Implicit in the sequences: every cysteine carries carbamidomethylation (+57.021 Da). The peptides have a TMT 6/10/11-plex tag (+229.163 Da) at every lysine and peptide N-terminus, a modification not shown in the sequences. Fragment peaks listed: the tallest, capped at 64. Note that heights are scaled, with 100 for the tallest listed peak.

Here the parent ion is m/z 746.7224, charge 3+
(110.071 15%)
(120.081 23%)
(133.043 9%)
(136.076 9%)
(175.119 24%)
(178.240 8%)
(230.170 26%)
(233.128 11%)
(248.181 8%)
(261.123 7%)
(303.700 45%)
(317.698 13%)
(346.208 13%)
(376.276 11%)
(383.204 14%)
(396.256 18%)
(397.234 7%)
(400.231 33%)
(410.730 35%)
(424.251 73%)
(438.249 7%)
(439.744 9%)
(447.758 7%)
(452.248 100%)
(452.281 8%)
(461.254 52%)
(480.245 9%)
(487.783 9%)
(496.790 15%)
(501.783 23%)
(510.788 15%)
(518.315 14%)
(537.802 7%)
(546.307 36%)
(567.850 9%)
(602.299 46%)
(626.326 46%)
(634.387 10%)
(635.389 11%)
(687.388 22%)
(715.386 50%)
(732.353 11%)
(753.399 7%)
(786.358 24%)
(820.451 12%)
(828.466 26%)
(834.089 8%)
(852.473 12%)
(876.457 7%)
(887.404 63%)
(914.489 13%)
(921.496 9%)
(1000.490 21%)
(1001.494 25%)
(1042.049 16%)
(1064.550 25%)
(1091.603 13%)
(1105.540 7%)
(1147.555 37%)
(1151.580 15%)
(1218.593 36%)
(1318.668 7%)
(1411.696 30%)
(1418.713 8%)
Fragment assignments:
175.119 → y1
400.231 → y3
626.326 → y5
786.358 → y6
887.404 → y7
1000.490 → y8
1147.555 → y9
1218.593 → y10
1418.713 → y12
424.251 → b2
634.387 → b4
317.698 → b4^2
346.208 → b5^2
820.451 → b6
410.730 → b6^2
921.496 → b7
461.254 → b7^2
510.788 → b8^2
1091.603 → b9
546.307 → b9^2
383.204 → y3-NH3
452.248 → b7-H2O^2
501.783 → b8-H2O^2
396.256 → a2
110.071 → imm. H
120.081 → imm. F
133.043 → imm. C(cam)
230.170 → tag ion
1001.494 → y8 iso1
Best hit: GHPLGETVAFLTCPEPQR
Posterior probability: 0.99
Intensity explained: 62%
Backbone bonds with an ion: 13 of 17
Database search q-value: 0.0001
Taxon: Felis catus
Measured neutral mass: 2237.145 Da
Residues the ladder does not order: G1-H2, P3-L4, P14-E15, P16-Q17

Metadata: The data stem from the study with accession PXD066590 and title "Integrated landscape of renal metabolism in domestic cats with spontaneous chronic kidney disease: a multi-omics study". Species: Felis catus. The sample: material: kidney medulla. Proteolysis: trypsin. Tandem mass spectra were obtained on Orbitrap Fusion Lumos.